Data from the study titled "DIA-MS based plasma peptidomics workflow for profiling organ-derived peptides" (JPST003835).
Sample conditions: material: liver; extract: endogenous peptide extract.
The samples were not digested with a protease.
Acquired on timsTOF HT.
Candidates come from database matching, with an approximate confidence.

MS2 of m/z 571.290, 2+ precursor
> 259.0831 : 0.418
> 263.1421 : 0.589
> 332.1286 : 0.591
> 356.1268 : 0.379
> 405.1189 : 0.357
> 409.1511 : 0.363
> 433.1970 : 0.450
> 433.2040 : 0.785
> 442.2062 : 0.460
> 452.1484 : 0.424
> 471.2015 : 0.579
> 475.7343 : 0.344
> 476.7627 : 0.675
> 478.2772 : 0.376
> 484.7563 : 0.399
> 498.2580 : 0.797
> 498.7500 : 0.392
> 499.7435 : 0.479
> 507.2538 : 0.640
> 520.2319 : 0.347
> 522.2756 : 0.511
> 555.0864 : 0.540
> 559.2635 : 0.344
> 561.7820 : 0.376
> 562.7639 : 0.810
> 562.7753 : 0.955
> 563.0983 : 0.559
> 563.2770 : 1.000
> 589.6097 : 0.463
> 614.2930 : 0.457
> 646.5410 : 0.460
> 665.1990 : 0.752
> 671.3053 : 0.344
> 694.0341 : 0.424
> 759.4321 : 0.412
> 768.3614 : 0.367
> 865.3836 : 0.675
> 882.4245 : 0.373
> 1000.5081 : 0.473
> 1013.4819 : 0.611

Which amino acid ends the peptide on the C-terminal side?
Glutamine (Q).

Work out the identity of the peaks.
1013.4819: y8, 768.3614: b6, 882.4245: b7, 498.2580: b8(2+), 614.2930: b5-NH3, 865.3836: b7-NH3, 433.1970: b7-NH3(2+), 562.7753: parent-NH3(2+), 478.2772: internal IHNL, 563.2770: parent-NH3(2+) iso1

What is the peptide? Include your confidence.
KEEMIHNLQ (probable)

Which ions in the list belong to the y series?
y8.

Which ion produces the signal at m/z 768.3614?
m/z 768.3614 is assigned as b6, that is, the first 6 residues (KEEMIH), charge 1+.